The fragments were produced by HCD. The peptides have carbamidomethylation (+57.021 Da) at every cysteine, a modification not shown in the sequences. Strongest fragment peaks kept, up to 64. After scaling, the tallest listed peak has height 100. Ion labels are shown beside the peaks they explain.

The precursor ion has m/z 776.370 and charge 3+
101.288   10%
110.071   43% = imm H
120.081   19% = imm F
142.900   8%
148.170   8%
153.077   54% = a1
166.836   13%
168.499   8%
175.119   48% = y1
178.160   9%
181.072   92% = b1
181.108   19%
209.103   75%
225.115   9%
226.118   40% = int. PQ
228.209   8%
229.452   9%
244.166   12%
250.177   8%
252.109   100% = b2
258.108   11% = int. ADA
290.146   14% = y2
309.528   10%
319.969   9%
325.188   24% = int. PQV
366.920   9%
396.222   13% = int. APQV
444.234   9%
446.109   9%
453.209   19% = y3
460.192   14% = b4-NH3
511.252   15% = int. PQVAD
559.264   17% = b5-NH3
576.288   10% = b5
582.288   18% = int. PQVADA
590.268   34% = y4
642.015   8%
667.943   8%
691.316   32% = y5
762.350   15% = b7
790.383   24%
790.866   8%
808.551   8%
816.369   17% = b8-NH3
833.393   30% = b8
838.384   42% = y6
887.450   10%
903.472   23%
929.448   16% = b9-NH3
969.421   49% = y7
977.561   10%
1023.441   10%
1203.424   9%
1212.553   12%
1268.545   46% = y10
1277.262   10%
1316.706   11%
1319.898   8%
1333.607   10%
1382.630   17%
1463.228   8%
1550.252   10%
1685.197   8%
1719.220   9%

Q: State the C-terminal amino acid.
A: R = arginine.

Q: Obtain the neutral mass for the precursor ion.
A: The expression (m/z − 1.00728) × 3 evaluates to 2326.088 Da.

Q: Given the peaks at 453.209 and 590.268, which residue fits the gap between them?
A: Spacing 137.059 -> histidine (H), residue mass 137.059.

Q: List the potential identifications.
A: [+43.0058]-HAPQVADAILGNQMFTHYDR - 0.99

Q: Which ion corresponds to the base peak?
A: For m/z 252.109, the assignment is b2: the first 2 residues (HA), charge 1+.